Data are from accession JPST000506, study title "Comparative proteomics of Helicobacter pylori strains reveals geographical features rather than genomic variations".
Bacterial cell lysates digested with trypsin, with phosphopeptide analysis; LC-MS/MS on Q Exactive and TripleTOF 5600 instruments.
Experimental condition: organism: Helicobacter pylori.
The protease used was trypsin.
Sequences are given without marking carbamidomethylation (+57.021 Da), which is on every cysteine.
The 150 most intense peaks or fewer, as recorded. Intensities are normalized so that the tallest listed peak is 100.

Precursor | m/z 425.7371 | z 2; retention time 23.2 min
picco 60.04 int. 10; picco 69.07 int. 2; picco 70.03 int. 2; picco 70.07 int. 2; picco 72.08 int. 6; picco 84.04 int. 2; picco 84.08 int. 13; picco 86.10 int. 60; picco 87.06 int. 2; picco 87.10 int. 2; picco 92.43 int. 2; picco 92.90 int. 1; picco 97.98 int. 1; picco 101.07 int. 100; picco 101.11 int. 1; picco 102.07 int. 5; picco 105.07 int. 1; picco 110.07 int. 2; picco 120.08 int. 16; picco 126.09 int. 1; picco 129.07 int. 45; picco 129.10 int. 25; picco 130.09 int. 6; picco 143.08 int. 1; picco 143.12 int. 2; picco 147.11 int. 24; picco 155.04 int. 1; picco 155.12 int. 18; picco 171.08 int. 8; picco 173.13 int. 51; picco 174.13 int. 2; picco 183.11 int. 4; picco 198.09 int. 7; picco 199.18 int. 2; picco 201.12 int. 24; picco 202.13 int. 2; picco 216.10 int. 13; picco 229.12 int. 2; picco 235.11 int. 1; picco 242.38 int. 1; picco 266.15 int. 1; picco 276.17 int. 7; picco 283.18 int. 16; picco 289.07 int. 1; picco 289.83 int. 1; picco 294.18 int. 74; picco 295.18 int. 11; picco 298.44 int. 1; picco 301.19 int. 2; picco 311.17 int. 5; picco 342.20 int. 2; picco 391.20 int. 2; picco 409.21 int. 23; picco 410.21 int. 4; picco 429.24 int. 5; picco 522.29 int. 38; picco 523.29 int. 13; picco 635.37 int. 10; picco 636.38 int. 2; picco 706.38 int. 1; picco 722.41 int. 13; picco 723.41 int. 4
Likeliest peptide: GASIIDFK
Confidence in the match: very high, 99%
Competing matches: nothing close
Theoretical neutral mass: 849.4596 Da | Precursor error: +0.0 ppm | Backbone bonds with an ion: 6 of 7 | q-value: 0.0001 | Order not fixed by the main ion series: G1-A2
Annotated peaks: 60.04 S immonium, 84.08 K-NH3 immonium, 86.10 L/I immonium, 87.10 L/I immonium iso1, 101.07 a2, 101.11 K immonium, 102.07 a2 iso1, 120.08 F immonium, 129.07 b2, 129.10 y1-H2O, 130.09 y1-NH3, 147.11 y1, 173.13 int SI-CO, 174.13 int SI-CO iso1, 183.11 int SI-H2O, 198.09 b3-H2O, 201.12 int SI, 202.13 int SI iso1, 216.10 b3, 229.12 int ID, 276.17 y2-H2O, 294.18 y2, 295.18 y2 iso1, 311.17 b4-H2O, 342.20 int IID, 391.20 y3-H2O, 409.21 y3, 410.21 y3 iso1, 429.24 int SIID, 522.29 y4, 523.29 y4 iso1, 635.37 y5, 636.38 y5 iso1, 722.41 y6, 723.41 y6 iso1